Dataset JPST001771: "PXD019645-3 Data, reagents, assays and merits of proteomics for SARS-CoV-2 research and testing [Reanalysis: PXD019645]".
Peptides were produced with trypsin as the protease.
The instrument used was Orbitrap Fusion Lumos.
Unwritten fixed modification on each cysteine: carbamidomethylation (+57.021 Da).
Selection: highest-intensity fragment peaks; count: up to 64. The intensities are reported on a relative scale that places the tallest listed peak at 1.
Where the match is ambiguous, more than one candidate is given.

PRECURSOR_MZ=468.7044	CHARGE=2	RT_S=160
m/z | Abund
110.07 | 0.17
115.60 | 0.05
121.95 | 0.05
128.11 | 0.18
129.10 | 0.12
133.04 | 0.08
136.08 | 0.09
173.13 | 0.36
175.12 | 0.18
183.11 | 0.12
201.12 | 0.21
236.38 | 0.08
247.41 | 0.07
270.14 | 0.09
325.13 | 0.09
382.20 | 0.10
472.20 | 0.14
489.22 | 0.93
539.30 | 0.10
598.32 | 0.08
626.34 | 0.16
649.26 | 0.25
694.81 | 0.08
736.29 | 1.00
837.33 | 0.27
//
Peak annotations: y1 (175.12), y4 (489.22), y5 (649.26), y5(2+) (325.13), y6 (736.29), y7 (837.33), b2 (201.12), y4-17 (472.20), b2-18 (183.11), b3-18 (270.14), a2 (173.13), C(cam) immonium (133.04)
Possible identities:
- VTSCPGCR (0.99)
Formula: C35H61N13O13S2 | Explained intensity: 74% | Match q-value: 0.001 | Measured neutral mass: 935.394 Da | Stretches of unproven order: P5-C7